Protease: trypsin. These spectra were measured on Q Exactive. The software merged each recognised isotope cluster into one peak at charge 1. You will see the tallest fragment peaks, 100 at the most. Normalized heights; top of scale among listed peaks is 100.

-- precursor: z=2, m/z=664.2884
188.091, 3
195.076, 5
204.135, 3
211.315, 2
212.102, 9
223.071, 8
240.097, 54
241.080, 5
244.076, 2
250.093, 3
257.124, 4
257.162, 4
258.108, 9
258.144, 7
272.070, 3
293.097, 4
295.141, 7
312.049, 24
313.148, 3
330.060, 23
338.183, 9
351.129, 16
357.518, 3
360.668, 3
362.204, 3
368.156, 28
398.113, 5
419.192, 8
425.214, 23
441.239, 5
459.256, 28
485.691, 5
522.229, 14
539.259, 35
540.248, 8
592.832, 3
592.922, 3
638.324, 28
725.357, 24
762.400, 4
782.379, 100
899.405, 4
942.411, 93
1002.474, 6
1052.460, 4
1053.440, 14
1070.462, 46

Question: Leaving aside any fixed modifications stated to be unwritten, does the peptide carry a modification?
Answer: Yes. To report: carbamidomethylation on C4.

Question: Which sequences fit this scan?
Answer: EQQC[+57.0215]GSVNSYR
Reliability: very high

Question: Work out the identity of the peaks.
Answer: 782.38 [y7]; 942.41 [y8]; 240.10 [b2-H2O]; 1070.46 [y9]; 539.26 [y4]; 368.16 [b3-H2O]; 638.32 [y5]; 725.36 [y6]; 425.21 [y3]; 1053.44 [y9-NH3]; 522.23 [y4-NH3]; 338.18 [y2]; 258.11 [b2]; 241.08 [b2-NH3]; 257.12 [QQ internal]; 1052.46 [y9-H2O]

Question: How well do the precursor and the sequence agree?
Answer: Using the theoretical m/z of 664.2884, one obtains an error of 0.0 ppm.

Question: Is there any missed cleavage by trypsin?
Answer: It has none.

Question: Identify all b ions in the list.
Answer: b2.